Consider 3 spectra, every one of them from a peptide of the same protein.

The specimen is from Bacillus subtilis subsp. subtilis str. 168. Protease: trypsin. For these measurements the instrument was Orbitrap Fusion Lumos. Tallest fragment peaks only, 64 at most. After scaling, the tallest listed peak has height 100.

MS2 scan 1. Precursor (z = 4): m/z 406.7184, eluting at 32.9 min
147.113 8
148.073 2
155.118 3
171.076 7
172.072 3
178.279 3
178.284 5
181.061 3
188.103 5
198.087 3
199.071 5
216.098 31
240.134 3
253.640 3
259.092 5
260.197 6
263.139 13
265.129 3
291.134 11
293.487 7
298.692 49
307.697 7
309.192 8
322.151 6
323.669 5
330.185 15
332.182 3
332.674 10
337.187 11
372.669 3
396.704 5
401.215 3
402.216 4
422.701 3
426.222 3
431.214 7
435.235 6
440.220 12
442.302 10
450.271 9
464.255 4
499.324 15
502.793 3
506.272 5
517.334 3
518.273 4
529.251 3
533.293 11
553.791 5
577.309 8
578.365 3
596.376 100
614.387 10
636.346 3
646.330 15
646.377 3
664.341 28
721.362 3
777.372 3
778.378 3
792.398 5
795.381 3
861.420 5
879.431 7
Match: TNPSHIAASMPGTVIK (very strong)
Annotated peaks:
147.113 8 y1
148.073 2 n/a
155.118 3 n/a
171.076 7 n/a
172.072 3 n/a
178.279 3 n/a
178.284 5 n/a
181.061 3 n/a
188.103 5 a2
198.087 3 b2-H2O
199.071 5 b2-NH3
216.098 31 b2
240.134 3 n/a
253.640 3 n/a
259.092 5 n/a
260.197 6 y2
263.139 13 n/a
265.129 3 n/a
291.134 11 n/a
293.487 7 n/a
298.692 49 y6-H2O++
307.697 7 y6++
309.192 8 n/a
322.151 6 int. PSH
323.669 5 n/a
330.185 15 n/a
332.182 3 n/a
332.674 10 n/a
337.187 11 n/a
372.669 3 n/a
396.704 5 b8++
401.215 3 n/a
402.216 4 prec-H2O++++
422.701 3 n/a
426.222 3 n/a
431.214 7 b9-H2O++
435.235 6 int. PSHI
440.220 12 b9++
442.302 10 y4-H2O
450.271 9 n/a
464.255 4 n/a
499.324 15 y5-H2O
502.793 3 n/a
506.272 5 int. PSHIA
517.334 3 y5
518.273 4 n/a
529.251 3 n/a
533.293 11 n/a
553.791 5 n/a
577.309 8 int. PSHIAA
578.365 3 n/a
596.376 100 y6-H2O
614.387 10 y6
636.346 3 n/a
646.330 15 n/a
646.377 3 n/a
664.341 28 n/a
721.362 3 b7
777.372 3 n/a
778.378 3 n/a
792.398 5 b8
795.381 3 n/a
861.420 5 b9-H2O
879.431 7 b9

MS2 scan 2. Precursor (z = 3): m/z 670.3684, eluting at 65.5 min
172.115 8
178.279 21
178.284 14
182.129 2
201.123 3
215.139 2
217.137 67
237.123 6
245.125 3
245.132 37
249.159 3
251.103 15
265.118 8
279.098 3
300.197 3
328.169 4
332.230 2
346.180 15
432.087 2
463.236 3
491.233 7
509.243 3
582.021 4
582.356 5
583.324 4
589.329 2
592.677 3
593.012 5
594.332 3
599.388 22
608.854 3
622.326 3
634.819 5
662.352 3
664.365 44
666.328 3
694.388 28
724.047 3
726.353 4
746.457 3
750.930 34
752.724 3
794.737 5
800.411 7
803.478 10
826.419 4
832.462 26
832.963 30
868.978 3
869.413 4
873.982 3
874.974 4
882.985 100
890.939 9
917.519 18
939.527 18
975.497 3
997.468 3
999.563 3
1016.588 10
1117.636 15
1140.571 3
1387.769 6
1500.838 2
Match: MLTYIGNVTVNGFPGIGKK (very strong)
Annotated peaks:
172.115 8 n/a
178.279 21 n/a
178.284 14 n/a
182.129 2 n/a
201.123 3 int. VT
215.139 2 int. LT
217.137 67 a2
237.123 6 int. TY-CO
245.125 3 n/a
245.132 37 b2
249.159 3 n/a
251.103 15 n/a
265.118 8 int. TY
279.098 3 n/a
300.197 3 y6++
328.169 4 b3-H2O
332.230 2 y3
346.180 15 b3
432.087 2 n/a
463.236 3 n/a
491.233 7 b4-H2O
509.243 3 b4
582.021 4 n/a
582.356 5 y6-NH3
583.324 4 n/a
589.329 2 n/a
592.677 3 n/a
593.012 5 n/a
594.332 3 a5
599.388 22 y6
608.854 3 y12++
622.326 3 b5
634.819 5 n/a
662.352 3 n/a
664.365 44 prec-H2O+++
666.328 3 n/a
694.388 28 y14++
724.047 3 n/a
726.353 4 n/a
746.457 3 y7
750.930 34 y15++
752.724 3 n/a
794.737 5 n/a
800.411 7 n/a
803.478 10 y8
826.419 4 n/a
832.462 26 y16++
832.963 30 y16++ isotope
868.978 3 n/a
869.413 4 n/a
873.982 3 y17-H2O++
874.974 4 n/a
882.985 100 y17++
890.939 9 n/a
917.519 18 y9
939.527 18 y18++
975.497 3 b9-H2O
997.468 3 n/a
999.563 3 y10-NH3
1016.588 10 y10
1117.636 15 y11
1140.571 3 n/a
1387.769 6 y14
1500.838 2 n/a

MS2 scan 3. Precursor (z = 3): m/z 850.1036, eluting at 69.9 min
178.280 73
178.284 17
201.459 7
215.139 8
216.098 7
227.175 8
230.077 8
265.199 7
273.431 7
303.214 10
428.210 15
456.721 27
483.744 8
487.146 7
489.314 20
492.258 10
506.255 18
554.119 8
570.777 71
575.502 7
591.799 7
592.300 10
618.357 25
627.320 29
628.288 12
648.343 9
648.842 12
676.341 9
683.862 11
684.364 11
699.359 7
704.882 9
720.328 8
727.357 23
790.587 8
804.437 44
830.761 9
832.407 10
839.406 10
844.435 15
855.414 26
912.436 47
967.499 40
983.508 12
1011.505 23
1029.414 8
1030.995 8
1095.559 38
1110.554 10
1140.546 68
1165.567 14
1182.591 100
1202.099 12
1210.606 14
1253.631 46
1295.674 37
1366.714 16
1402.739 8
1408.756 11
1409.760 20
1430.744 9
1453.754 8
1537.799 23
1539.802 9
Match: RPEMNVQGVELLSQYWESVRK (very strong)
Annotated peaks:
178.280 73 n/a
178.284 17 n/a
201.459 7 n/a
215.139 8 n/a
216.098 7 int. SQ
227.175 8 int. LL
230.077 8 n/a
265.199 7 n/a
273.431 7 n/a
303.214 10 y2
428.210 15 b7++
456.721 27 b8++
483.744 8 n/a
487.146 7 n/a
489.314 20 y4
492.258 10 n/a
506.255 18 b9++
554.119 8 n/a
570.777 71 b10++
575.502 7 n/a
591.799 7 y9++
592.300 10 n/a
618.357 25 y5
627.320 29 b11++
628.288 12 b5
648.343 9 y10++
648.842 12 y10++ isotope
676.341 9 n/a
683.862 11 b12++
684.364 11 b12++ isotope
699.359 7 a6
704.882 9 y11++
720.328 8 n/a
727.357 23 b6
790.587 8 n/a
804.437 44 y6
830.761 9 n/a
832.407 10 n/a
839.406 10 n/a
844.435 15 prec-NH3+++
855.414 26 b7
912.436 47 b8
967.499 40 y7
983.508 12 a9
1011.505 23 b9
1029.414 8 n/a
1030.995 8 n/a
1095.559 38 y8
1110.554 10 n/a
1140.546 68 b10
1165.567 14 y9-NH3
1182.591 100 y9
1202.099 12 n/a
1210.606 14 n/a
1253.631 46 b11
1295.674 37 y10
1366.714 16 b12
1402.739 8 n/a
1408.756 11 y11
1409.760 20 n/a
1430.744 9 n/a
1453.754 8 b13
1537.799 23 y12
1539.802 9 n/a

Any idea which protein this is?
Pyruvate carboxylase (pyc, Q9KWU4).

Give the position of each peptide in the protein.
MLTYIGNVTVNGFPGIGKK (471-489), RPEMNVQGVELLSQYWESVRK (793-813), TNPSHIAASMPGTVIK (1075-1090).

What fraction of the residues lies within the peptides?
Covered: 56 of 1148 residues = 5%.